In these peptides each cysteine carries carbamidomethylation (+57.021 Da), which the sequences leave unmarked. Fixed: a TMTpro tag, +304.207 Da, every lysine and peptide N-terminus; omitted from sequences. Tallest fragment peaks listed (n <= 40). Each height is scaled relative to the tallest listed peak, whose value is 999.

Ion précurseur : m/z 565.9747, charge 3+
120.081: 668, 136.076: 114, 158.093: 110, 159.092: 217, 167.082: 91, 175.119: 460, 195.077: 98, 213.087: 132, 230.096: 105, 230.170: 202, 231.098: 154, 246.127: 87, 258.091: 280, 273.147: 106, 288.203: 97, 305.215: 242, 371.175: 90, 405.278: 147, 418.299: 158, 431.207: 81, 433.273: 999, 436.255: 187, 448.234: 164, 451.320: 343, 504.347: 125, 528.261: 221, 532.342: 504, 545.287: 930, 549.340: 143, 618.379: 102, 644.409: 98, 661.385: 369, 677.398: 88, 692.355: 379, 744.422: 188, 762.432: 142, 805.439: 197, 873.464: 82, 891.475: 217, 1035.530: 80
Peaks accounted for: {"433.273": "b1", "545.287": "y4", "120.081": "immonium F", "532.342": "b2", "175.119": "y1", "692.355": "y5", "661.385": "b3", "258.091": "int. PC", "305.215": "tag ion", "528.261": "y4-NH3", "891.475": "b5", "805.439": "y6", "744.422": "b4-H2O", "448.234": "y3", "231.098": "int. ET", "405.278": "a1", "762.432": "b4", "213.087": "int. ET-H2O", "504.347": "a2", "158.093": "y1-NH3", "273.147": "y4++", "230.096": "int. PC-CO", "288.203": "y2", "371.175": "int. PCL", "873.464": "b5-H2O", "431.207": "y3-NH3", "1035.530": "y8"}
Match: QVETELFPCLR
Conf.: very strong
Modifications: only the fixed ones
Calculated mass: 1694.8986 Da
Matched intensity: 79%
From protein: Aldo-keto reductase family 7 member A3 (Akr7a3, P38918)
Location: 174-184
Species: Rattus norvegicus
Measured neutral mass: 1694.902 Da
Residues the ladder does not order: none

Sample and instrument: Species: Rattus norvegicus. Male Wistar rats were fed the direct thyroid toxicant propylthiouracil or the indirect toxicant phenytoin at two doses for 2 or 4 weeks, or 4 weeks plus 2 weeks recovery, with vehicle-diet controls, to study thyroid toxicity by multi-omics. Liver and thyroid proteomes were measured in TMTpro 16-plex mixes, each combining treatment groups, controls and a pooled reference. The runs here are the two fractions of one liver TMT mix. Proteins were digested with trypsin. Spectra were acquired by HCD fragmentation; the instrument was Q Exactive HF.